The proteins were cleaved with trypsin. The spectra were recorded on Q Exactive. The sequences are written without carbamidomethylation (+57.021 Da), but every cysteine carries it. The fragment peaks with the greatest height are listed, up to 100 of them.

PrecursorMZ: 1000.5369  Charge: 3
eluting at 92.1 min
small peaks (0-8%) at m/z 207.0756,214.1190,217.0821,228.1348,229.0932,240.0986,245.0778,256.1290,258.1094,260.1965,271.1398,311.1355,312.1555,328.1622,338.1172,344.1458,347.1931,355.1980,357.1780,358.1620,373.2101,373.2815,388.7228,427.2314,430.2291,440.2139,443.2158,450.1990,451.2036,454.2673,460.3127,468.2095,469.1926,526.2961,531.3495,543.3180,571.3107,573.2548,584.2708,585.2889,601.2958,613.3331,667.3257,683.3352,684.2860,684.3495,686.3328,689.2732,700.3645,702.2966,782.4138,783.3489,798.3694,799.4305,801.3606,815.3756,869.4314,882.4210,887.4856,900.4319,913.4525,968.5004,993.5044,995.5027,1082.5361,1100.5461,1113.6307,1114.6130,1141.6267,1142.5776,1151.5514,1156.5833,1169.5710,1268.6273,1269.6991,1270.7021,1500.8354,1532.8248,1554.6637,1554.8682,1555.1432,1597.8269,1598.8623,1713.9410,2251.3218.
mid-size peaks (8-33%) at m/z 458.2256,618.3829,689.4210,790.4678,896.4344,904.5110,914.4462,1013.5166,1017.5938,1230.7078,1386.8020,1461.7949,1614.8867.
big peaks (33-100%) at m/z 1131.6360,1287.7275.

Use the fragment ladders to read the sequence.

The precursor at m/z 1000.5369 with charge 3+ has a neutral mass of 2998.589 Da.

The y series goes from the C-terminus, and its starting value is water plus a proton (19.018):
y2 260.1965: +241.1787 = a gap, perhaps K + L/I
y3 373.2815: +113.0850 = L/I
y4 460.3127: +87.0312 = S
y5 531.3495: +71.0368 = A
y6 618.3829: +87.0334 = S
y7 689.4210: +71.0381 = A
y8 790.4678: +101.0468 = T
y9 904.5110: +114.0432 = N
y10 1017.5938: +113.0828 = L/I
y11 1131.6360: +114.0422 = N
y12 1230.7078: +99.0718 = V
y13 1287.7275: +57.0197 = G
y14 1386.8020: +99.0745 = V
y15 1500.8354: +114.0334 = N
y16 1614.8867: +114.0513 = N
y17 1713.9410: +99.0543 = V
From: last y ion; to: whole peptide (MH+); difference: 1285.66 = a gap, left open

The b ladder begins at 1.007 (a proton) and is read from the N-terminus:
b? 458.2256: +457.2183 = a gap, left open
b? 571.3107: +113.0851 = L/I
b? 686.3328: +115.0221 = D
b? 815.3756: +129.0428 = E
b? 914.4462: +99.0706 = V
b? 1013.5166: +99.0704 = V
b? 1100.5461: +87.0295 = S

b 1100.5461 plus y 1713.9410 differs from the neutral mass plus two protons by 186.12 = a gap, perhaps S + V

Sequence with mass gaps: [gap 457.2183]LDEVVS[gap 186.12]VNNVGVNLNTASASL[gap 241.1787]. Mass does not tell L from I, so L stands for either.

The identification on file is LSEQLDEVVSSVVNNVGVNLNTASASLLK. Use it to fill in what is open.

LSEQ weighs 457.217, for the gap of 457.2183.
SV weighs 186.100, for the gap of 186.12.
LK weighs 241.179, for the gap of 241.1787.
Total: 2998.582 Da calculated, 2998.589 Da from the precursor.

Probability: 0.99
What each peak is: 214.1190 [VN internal], 217.0821 [SE internal], 228.1348 [NL internal], 229.0932 [NN internal], 240.0986 [EQ-H2O internal], 245.0778 [DE internal], 258.1094 [EQ internal], 260.1965 [y2], 271.1398 [NVG internal], 312.1555 [b3-H2O], 328.1622 [VNN internal], 344.1458 [DEV internal], 357.1780 [QLD internal], 358.1620 [LDE internal], 373.2101 [VVSS internal], 373.2815 [y3], 427.2314 [VVNN internal], 430.2291 [a4], 440.2139 [b4-H2O], 443.2158 [DEVV internal], 458.2256 [b4], 460.3127 [y4], 531.3495 [y5], 543.3180 [a5], 571.3107 [b5], 618.3829 [y6], 686.3328 [b6], 689.4210 [y7], 790.4678 [y8], 799.4305 [y16-NH3^2], 815.3756 [b7], 887.4856 [y9-NH3], 896.4344 [b8-H2O], 904.5110 [y9], 914.4462 [b8], 995.5027 [b9-H2O], 1013.5166 [b9], 1017.5938 [y10], 1082.5361 [b10-H2O], 1100.5461 [b10], 1113.6307 [y11-H2O], 1114.6130 [y11-NH3], 1131.6360 [y11], 1169.5710 [b11-H2O], 1230.7078 [y12], 1268.6273 [b12-H2O], 1270.7021 [y13-NH3], 1287.7275 [y13], 1386.8020 [y14], 1500.8354 [y15], 1614.8867 [y16], 1713.9410 [y17]